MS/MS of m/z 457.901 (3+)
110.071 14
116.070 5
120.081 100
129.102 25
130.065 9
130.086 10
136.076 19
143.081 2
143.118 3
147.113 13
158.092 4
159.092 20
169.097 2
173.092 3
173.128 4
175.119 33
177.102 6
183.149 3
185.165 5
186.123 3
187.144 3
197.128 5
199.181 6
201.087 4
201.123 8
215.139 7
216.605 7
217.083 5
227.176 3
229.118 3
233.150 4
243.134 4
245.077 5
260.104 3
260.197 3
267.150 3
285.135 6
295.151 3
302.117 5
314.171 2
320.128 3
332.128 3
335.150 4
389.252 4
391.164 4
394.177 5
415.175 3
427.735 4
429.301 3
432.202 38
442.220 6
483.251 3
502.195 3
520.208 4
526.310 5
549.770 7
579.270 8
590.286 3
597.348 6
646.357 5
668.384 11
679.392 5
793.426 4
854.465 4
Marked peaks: 120.081 imm. F, 158.092 y1-NH3, 173.092 EA-CO internal, 175.119 y1, 186.123 b3-H2O(2+), 201.087 EA internal, 215.139 LE-CO internal, 216.605 y3(2+), 243.134 LE internal, 314.171 LEA internal, 335.150 y2, 389.252 b3, 415.175 y3-NH3, 432.202 y3, 579.270 y4, 590.286 b10-H2O(2+), 646.357 b6, 793.426 b7
Top candidate: FKLEAGFFPC[+57.0215]R - 99%
Calculated mass: 1370.6805 Da | Intensity explained: 46% | Backbone bonds with an ion: 6 of 10 | Residues whose order the peaks leave open: F1-L3, E4-G6

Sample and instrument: The proteins underwent trypsin digestion. MS/MS on Orbitrap Exploris 480, fragmentation by HCD.